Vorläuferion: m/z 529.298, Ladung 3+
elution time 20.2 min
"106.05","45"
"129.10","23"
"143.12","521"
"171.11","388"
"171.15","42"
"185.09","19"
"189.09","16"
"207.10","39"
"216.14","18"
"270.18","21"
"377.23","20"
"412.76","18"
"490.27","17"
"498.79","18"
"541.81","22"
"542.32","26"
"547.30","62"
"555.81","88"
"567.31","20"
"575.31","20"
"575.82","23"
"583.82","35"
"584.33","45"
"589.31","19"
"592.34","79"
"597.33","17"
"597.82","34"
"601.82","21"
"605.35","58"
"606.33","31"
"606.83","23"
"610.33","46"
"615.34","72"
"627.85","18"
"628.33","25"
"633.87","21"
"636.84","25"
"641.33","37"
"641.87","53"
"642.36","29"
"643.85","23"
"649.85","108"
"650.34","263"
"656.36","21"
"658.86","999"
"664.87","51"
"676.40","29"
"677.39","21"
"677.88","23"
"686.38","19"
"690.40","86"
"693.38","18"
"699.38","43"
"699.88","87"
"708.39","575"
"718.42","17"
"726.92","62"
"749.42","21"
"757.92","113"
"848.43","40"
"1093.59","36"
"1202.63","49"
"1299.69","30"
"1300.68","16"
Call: AVVPSKRQRVSGNTS (confidence 0.99)
PTMs: none; Calculated mass: 1584.8696 Da; Bond coverage: 7 of 14; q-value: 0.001
Fragment assignments:
- y1, 106.05
- a2, 143.12
- b2, 171.11
- int(PS), 185.09
- y2-H2O, 189.09
- y2, 207.10
- int(SK), 216.14
- b3, 270.18
- y11-NH3(2+), 601.82
- y11(2+), 610.33
- y12-H2O(2+), 649.85
- y12-NH3(2+), 650.34
- y12(2+), 658.86
- b13(2+), 690.40
- y13-H2O(2+), 699.38
- y13-NH3(2+), 699.88
- y13(2+), 708.39
- y14-NH3(2+), 749.42
- y14(2+), 757.92
- y8, 848.43
- y11-NH3, 1202.63

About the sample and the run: The sample analysed here came from Homo sapiens. The sample: material: peripheral blood mononuclear cells; clinical group: acute myeloid leukemia; extract: HLA-bound peptides (immunoprecipitation). Protease treatment was omitted before the peptides were measured. Fragmentation technique: HCD.